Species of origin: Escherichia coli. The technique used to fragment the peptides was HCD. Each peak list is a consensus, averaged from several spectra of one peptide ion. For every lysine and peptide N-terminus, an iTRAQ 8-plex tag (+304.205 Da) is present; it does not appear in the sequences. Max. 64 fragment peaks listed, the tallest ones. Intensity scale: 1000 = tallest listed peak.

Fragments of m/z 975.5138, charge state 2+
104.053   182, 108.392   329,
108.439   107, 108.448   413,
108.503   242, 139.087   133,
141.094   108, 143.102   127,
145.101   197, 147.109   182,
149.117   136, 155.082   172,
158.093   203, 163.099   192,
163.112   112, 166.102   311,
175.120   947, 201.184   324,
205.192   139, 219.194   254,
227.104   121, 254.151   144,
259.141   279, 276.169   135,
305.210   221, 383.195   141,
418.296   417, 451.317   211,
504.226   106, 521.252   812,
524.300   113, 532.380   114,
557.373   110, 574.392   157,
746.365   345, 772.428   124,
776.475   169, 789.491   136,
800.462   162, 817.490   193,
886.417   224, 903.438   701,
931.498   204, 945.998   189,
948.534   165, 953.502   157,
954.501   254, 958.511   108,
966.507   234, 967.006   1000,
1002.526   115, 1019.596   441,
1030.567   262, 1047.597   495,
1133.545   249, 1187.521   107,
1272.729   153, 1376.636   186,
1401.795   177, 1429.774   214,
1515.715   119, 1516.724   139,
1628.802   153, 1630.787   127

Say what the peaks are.
y1 at 175.12; y2 at 276.17; y5 at 521.25; y9 at 903.44; y10 at 1002.53; y11 at 1133.55; y13 at 1376.64; b1 at 418.30; b2 at 574.39; b4 at 817.49; b5 at 948.53; b6 at 1047.60; b10 at 1429.77; b12^2+ at 772.43; y1-NH3 at 158.09; y2-NH3 at 259.14; y5-NH3 at 504.23; y9-NH3 at 886.42; y14-NH3 at 1515.72; b2-NH3 at 557.37; b4-NH3 at 800.46; b5-NH3 at 931.50; b6-NH3 at 1030.57; a4 at 789.49; a6 at 1019.60; a10 at 1401.80; precursor-H2O^2+ at 966.51; precursor-NH3^2+ at 967.01; int. PG at 155.08; int. VPG at 254.15; int. PGVE at 383.20; Imm-M at 104.05; whole tag at 305.21; y14-NH3 M+1 at 1516.72

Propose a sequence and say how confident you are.
IRNEMVPGVEGGMTR, very strong, 99%

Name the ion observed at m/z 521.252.
m/z 521.252: y5, the last 5 residues (GGMTR), charge 1+.